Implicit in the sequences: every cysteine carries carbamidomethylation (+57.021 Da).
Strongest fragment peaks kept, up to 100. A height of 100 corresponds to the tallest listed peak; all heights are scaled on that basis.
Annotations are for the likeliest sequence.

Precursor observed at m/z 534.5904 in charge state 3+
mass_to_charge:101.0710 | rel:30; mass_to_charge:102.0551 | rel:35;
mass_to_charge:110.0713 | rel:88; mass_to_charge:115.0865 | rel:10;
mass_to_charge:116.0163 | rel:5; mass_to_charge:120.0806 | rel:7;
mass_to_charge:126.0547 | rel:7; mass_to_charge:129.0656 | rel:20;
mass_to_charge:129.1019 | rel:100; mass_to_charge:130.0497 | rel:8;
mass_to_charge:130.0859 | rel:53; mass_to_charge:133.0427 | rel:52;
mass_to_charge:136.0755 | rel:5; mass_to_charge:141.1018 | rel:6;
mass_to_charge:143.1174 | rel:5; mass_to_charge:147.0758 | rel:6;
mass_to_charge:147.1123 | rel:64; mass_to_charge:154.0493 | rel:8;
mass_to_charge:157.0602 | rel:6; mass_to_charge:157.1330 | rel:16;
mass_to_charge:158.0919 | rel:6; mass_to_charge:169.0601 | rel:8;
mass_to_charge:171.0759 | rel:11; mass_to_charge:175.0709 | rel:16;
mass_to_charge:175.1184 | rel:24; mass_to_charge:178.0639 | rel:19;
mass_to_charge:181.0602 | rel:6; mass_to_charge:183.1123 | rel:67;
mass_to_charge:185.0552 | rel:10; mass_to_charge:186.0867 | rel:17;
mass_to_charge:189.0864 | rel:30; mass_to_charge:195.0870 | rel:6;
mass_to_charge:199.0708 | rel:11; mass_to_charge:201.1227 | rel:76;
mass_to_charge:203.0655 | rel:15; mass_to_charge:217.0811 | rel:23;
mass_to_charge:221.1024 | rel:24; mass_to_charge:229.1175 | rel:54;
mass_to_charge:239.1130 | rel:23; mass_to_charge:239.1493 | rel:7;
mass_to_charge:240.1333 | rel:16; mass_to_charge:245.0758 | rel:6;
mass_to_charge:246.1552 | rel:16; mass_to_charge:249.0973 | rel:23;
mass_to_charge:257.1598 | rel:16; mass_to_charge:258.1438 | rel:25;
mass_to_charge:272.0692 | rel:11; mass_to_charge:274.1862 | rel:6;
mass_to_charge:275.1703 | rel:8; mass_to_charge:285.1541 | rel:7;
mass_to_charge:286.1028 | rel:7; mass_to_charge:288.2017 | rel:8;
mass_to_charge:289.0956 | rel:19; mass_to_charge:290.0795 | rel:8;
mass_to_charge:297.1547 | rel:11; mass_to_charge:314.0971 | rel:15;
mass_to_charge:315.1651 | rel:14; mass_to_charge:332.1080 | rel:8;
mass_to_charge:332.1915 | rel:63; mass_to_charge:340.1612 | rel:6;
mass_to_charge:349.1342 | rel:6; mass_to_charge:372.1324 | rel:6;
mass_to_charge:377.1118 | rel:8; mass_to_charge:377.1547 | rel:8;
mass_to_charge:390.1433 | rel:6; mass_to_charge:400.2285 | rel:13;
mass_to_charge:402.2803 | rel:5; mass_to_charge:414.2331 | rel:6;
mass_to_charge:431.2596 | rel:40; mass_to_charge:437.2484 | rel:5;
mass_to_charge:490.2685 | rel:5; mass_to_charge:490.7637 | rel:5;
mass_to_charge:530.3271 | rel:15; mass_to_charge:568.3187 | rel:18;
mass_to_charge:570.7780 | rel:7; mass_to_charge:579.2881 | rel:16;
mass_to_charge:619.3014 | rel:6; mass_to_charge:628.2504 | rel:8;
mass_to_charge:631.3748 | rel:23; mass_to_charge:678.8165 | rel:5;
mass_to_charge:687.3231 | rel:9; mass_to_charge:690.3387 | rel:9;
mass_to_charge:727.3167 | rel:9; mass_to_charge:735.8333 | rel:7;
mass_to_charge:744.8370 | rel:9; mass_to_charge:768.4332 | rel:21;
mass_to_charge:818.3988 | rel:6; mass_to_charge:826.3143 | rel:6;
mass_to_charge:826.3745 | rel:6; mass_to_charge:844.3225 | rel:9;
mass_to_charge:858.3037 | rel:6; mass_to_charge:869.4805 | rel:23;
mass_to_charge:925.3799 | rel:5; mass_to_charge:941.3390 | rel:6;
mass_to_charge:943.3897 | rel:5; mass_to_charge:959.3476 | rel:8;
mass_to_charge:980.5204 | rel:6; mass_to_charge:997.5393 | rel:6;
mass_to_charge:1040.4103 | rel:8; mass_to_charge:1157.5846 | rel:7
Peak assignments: 147.1123 is y1, 275.1703 is y2, 332.1915 is y3, 431.2596 is y4, 530.3271 is y5, 631.3748 is y6, 768.4332 is y7, 869.4805 is y8, 997.5393 is y9, 579.2881 is y10++, 687.3231 is y12++, 744.8370 is y13++, 229.1175 is b2, 129.1019 is y1-H2O, 130.0859 is y1-NH3, 257.1598 is y2-H2O, 258.1438 is y2-NH3, 315.1651 is y3-NH3, 414.2331 is y4-NH3, 980.5204 is y9-NH3, 490.2685 is y9-H2O++, 490.7637 is y9-NH3++, 570.7780 is y10-NH3++, 678.8165 is y12-NH3++, 735.8333 is y13-H2O++, 201.1227 is a2, 158.0919 is internal GQ-CO, 175.0709 is internal DS-CO, 185.0552 is internal DS-H2O, 186.0867 is internal GQ, 189.0864 is internal SE-CO, 199.0708 is internal SE-H2O, 203.0655 is internal DS, 217.0811 is internal SE, 221.1024 is internal TH-H2O, 239.1130 is internal TH, 272.0692 is internal EC-H2O, 285.1541 is internal VGQ, 289.0956 is internal CQ, 290.0795 is internal EC, 314.0971 is internal DSE-H2O, 332.1080 is internal DSE, 340.1612 is internal THT, 372.1324 is internal CQT-H2O, 377.1118 is internal SEC, 390.1433 is internal CQT, 437.2484 is internal HTVV, 101.0710 is imm Q, 102.0551 is imm E, 110.0713 is imm H, 133.0427 is imm C(cam)
Peptide: LDSECQTHTVVGQK
Estimated probability: 99%
Mods: only the fixed ones | Formula: C65H108N20O25S | Calculated monoisotopic mass: 1600.7515 Da | Precursor mass error: -1.3 ppm | Organism: Rattus norvegicus | Precursor neutral mass: 1600.749 Da

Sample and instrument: The material is from Rattus norvegicus. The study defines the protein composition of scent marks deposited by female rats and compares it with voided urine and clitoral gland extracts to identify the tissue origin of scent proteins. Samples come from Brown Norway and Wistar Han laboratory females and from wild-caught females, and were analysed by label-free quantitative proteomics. Recorded for this sample: method: nanoLC-MS/MS, data-dependent acquisition, label-free. Proteins were digested with trypsin.